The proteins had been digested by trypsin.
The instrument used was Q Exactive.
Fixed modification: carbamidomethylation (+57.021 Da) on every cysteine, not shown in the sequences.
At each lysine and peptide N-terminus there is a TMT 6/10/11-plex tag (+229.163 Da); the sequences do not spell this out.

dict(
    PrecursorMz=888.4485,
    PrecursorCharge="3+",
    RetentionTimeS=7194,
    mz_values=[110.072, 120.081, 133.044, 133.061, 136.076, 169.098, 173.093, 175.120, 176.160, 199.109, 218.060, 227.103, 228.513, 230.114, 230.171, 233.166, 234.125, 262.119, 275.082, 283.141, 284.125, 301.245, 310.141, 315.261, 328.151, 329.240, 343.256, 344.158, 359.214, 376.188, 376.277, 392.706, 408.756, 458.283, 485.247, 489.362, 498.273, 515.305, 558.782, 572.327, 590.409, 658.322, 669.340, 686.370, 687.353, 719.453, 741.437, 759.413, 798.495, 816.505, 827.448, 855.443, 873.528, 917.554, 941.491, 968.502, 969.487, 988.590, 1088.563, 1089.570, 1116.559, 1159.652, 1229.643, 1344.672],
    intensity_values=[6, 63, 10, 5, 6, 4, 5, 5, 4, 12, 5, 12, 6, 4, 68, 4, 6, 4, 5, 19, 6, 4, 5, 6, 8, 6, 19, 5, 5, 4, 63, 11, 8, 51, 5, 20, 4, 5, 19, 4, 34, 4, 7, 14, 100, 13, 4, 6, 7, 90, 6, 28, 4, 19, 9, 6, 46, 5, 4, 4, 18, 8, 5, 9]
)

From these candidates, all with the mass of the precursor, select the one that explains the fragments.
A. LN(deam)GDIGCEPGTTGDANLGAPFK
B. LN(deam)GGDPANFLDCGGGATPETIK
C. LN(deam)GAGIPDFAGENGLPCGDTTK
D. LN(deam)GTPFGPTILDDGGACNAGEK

Candidate B. Count the b and y ions that match: 4 for A, 19 for B, 4 for C and 4 for D.

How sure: 99%
Ions assigned:
120.081: imm(F)
133.044: imm(C(cam))
169.098: int PA
173.093: int AT
199.109: int TP
218.060: int CG
227.103: int PE
230.114: int GAT
230.171: cleaved tag
234.125: int NF-CO
262.119: int NF
275.082: int CGG
283.141: int PAN
284.125: int DPA
310.141: int TPE-H2O
315.261: a1
328.151: int TPE
343.256: b1
376.188: int FLD
376.277: y1
408.756: y5++
458.283: b2
489.362: y2
498.273: b3-NH3
515.305: b3
572.327: b4
590.409: y3
658.322: int PANFLD
669.340: b5-H2O
687.353: b5
719.453: y4
798.495: y5-H2O
816.505: y5
827.448: a7
855.443: b7
917.554: y6
941.491: a8
969.487: b8
988.590: y7
1088.563: a9
1089.570: a9 isotope
1116.559: b9
1159.652: y10
1229.643: b10
1344.672: b11